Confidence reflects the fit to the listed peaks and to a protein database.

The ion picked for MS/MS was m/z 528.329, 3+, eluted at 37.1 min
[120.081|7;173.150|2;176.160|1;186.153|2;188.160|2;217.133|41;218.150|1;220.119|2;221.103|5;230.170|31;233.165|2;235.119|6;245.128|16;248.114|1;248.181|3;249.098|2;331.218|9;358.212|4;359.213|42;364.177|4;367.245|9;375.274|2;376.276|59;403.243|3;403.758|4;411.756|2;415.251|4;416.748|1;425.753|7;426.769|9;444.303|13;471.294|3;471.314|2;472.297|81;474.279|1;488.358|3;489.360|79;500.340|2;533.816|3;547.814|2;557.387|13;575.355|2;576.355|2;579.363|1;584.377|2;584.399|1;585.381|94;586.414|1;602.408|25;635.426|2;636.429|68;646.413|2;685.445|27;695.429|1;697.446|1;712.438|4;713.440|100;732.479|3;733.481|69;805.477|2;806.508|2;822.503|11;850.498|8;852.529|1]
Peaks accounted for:
ion	m/z
y1 +K[+229.1629]	376.276
y2 +L	489.360
y3 +F	636.429
y4 +P	733.481
y4++	367.245
b1 +[+229.1629]-E	359.213
b2 +L	472.297
b3 +L	585.381
b4 +Q	713.440
b5 +H	850.498
b5++	425.753
b6++ +P	474.279
b7++ +F	547.814
b4-H2O	695.429
b5-H2O++	416.748
a1	331.218
a2	444.303
a3	557.387
a4	685.445
a5	822.503
int. PF-CO	217.133
int. HP	235.119
int. PF	245.128
int. PFL	358.212
imm F	120.081
tag ion	230.170
Candidate sequences:
1. [+229.1629]-ELLQHPFLK[+229.1629] (0.99)
Mods: a TMT 6/10/11-plex tag on the N-terminus and a TMT 6/10/11-plex tag on K9 | Theoretical neutral mass: 1581.9648 Da | Matched intensity: 87% | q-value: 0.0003 | Observed mass: 1581.965 Da | Residues the ladder does not order: none

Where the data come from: The sample material stems from Rattus norvegicus. Conditions of this sample: material: whole brain. The proteins were cleaved with trypsin. The fragmentation method was HCD, and the measurements were made on Orbitrap Fusion.